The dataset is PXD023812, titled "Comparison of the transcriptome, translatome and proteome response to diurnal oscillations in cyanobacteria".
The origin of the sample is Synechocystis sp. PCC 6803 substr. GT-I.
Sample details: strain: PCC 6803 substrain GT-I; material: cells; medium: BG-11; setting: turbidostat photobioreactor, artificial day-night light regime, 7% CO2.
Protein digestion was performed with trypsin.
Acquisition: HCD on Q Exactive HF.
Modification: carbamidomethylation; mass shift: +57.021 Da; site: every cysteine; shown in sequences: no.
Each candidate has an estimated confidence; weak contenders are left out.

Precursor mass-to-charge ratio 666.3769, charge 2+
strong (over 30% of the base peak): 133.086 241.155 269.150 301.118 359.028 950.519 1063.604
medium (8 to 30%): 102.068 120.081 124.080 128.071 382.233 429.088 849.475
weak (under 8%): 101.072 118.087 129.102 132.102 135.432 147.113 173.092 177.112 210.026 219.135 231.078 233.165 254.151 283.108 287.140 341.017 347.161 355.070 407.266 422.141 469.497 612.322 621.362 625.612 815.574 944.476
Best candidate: [Delta:H(2)C(2)]-LELTEVVDFLK (moderate, 80%)
Precursor neutral mass: 1330.739 Da
Assignments:
* 120.081 = imm. F
* 129.102 = y(1)-H2O
* 147.113 = y(1)
* 241.155 = a(2)
* 269.150 = b(2)
* 382.233 = b(3)
* 407.266 = y(3)
* 612.322 = b(5)
* 621.362 = y(5)
* 849.475 = y(7)
* 950.519 = y(8)
* 1063.604 = y(9)